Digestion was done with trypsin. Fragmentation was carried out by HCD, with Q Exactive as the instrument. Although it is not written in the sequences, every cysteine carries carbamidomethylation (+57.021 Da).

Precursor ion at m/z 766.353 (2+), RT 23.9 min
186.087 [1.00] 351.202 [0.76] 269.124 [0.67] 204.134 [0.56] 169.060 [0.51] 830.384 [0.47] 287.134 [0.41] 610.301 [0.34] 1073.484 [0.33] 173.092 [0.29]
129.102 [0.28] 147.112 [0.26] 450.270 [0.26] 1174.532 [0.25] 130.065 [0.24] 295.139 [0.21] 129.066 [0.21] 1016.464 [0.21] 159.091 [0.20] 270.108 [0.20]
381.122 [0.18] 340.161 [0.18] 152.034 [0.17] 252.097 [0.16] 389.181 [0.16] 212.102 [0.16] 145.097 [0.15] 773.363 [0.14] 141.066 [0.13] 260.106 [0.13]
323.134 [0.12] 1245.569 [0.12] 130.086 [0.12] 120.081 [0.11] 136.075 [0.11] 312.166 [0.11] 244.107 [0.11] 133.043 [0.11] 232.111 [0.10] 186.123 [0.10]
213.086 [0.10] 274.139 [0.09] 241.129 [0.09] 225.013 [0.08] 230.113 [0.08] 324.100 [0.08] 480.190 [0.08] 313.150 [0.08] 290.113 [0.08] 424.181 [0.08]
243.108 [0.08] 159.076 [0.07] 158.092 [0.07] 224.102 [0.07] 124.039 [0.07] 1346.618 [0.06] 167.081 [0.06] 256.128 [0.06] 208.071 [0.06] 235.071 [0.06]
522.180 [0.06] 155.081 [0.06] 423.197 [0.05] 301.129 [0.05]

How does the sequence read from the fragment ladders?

The precursor at m/z 766.353, charge 2+, has a neutral mass of 1530.691 Da.

Starting from water plus a proton (19.018), the y series reads from the C-terminus:
y1 147.112: +128.094 = K
y2 204.134: +57.022 = G
y3 351.202: +147.068 = F
y4 450.270: +99.068 = V
y5 610.301: +160.031 = C(+57.02)
y6 773.363: +163.062 = Y
y7 830.384: +57.021 = G
y8 1016.464: +186.080 = W
y9 1073.484: +57.020 = G
y10 1174.532: +101.048 = T
y11 1245.569: +71.037 = A
y12 1346.618: +101.049 = T
Step from the last y ion to MH+: 185.08 = a gap that fits A + N, or G + Q (order open)

The b ladder begins at 1.007 (a proton) and is read from the N-terminus:
b2 186.087: +185.080 = a gap that fits A + N, or G + Q (order open)
b3 287.134: +101.047 = T

Combined: (185.080 Da)TATGWGYCVFGK. These steps give only the mass of each gap.

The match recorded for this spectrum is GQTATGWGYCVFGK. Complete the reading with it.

GQ accounts for the 185.080 gap (calc. 185.080).
Total: 1530.693 Da calculated, 1530.691 Da from the precursor.

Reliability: very high
Assigned peaks: {"imm(F)": 120.081, "y1-H2O+": 129.102, "y1-NH3+": 130.086, "imm(C(cam))": 133.043, "imm(Y)": 136.075, "int TG-H2O": 141.066, "int TA-CO": 145.097, "y1+": 147.112, "int TA-H2O": 155.081, "a2+": 158.092, "int TG": 159.076, "imm(W)": 159.091, "b2-NH3+": 169.060, "int TA": 173.092, "b2+": 186.087, "y2-H2O+": 186.123, "y2+": 204.134, "int QT-H2O": 212.102, "int QT": 230.113, "int CV-CO": 232.111, "int GW": 244.107, "int TAT-H2O": 256.128, "int CV": 260.106, "b3-H2O+": 269.124, "b3-NH3+": 270.108, "int TAT": 274.139, "b3+": 287.134, "int GWG": 301.129, "int YC": 324.100, "b4-H2O+": 340.161, "y3+": 351.202, "int GYC": 381.122, "y4+": 450.270, "int GYCV": 480.190, "y5+": 610.301, "y6+": 773.363, "y7+": 830.384, "y8+": 1016.464, "y9+": 1073.484, "y10+": 1174.532, "y11+": 1245.569, "y12+": 1346.618}